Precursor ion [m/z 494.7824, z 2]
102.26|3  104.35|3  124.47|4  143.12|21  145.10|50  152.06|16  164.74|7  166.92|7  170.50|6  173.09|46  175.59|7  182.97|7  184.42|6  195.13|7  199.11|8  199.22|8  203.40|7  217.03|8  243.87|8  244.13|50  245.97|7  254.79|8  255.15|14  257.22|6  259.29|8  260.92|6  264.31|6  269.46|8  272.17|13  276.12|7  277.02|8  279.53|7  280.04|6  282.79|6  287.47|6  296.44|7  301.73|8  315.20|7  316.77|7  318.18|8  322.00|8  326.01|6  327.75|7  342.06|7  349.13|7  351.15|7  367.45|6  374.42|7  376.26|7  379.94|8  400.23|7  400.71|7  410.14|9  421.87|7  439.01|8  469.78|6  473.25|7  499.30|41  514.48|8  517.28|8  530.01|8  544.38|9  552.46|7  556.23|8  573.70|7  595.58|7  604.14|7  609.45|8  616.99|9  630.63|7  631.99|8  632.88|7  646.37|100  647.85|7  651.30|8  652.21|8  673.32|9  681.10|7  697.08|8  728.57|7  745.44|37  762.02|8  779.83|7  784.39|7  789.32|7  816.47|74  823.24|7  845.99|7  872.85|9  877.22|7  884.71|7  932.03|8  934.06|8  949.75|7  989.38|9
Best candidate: TAAVFVQPR
Match probability: 0.99
Close rivals: none close
PTMs: none
Calculated monoisotopic mass: 987.5502 Da
Precursor error: +0.1 ppm
Backbone bonds with an ion: 6 of 8
Protein: pullulanase (CHLRE_11g476650v5, A0A2K3D8D2)
Residues: 1111-1119
Organism: Chlamydomonas reinhardtii
What each peak is: 145.10: a2, 173.09: b2, 244.13: b3, 255.15: y2-17, 272.17: y2, 318.18: int. AVF, 400.23: y3, 499.30: y4, 646.37: y5, 745.44: y6, 816.47: y7

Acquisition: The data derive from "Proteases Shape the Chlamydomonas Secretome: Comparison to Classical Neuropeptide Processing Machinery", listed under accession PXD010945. Sampled organism(s): Chlamydomonas reinhardtii. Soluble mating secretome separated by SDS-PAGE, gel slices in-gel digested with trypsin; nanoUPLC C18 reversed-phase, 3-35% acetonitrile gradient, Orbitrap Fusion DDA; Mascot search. Experimental condition: material: soluble secretome of mating gametes; extract: SDS-PAGE gel slice, tryptic digest. The digest was prepared with trypsin. The mass spectrometer was Orbitrap Fusion.